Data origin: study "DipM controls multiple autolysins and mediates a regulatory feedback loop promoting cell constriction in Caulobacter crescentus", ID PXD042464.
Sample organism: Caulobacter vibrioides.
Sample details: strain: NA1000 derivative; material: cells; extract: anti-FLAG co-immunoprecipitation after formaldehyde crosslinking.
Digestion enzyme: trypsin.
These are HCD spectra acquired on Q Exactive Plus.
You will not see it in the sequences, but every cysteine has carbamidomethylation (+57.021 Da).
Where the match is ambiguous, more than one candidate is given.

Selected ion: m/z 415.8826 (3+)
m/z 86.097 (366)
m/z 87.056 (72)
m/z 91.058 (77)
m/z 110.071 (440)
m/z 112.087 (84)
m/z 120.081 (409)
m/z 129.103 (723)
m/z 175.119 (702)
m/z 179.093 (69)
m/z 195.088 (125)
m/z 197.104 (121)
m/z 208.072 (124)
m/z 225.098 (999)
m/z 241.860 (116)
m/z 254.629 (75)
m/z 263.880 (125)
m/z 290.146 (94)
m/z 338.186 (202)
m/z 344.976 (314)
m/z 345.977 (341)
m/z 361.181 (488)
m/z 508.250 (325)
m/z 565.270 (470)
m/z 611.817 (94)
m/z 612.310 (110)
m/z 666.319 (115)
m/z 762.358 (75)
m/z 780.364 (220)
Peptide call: SHLKNTGFADR - very strong
Mods: none
Monoisotopic mass: 1244.6262 Da
Cleavages seen: 9 of 10
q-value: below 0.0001
Species: Caulobacter vibrioides
Explained peaks:
ion	m/z
y1	175.119
y2	290.146
y3	361.181
y4	508.250
y4^2+	254.629
y5	565.270
y6	666.319
y7	780.364
b2	225.098
b3	338.186
y7-18	762.358
a2	197.104
imm. L/I	86.097
imm. N	87.056
imm. H	110.071
imm. R-17	112.087
imm. F	120.081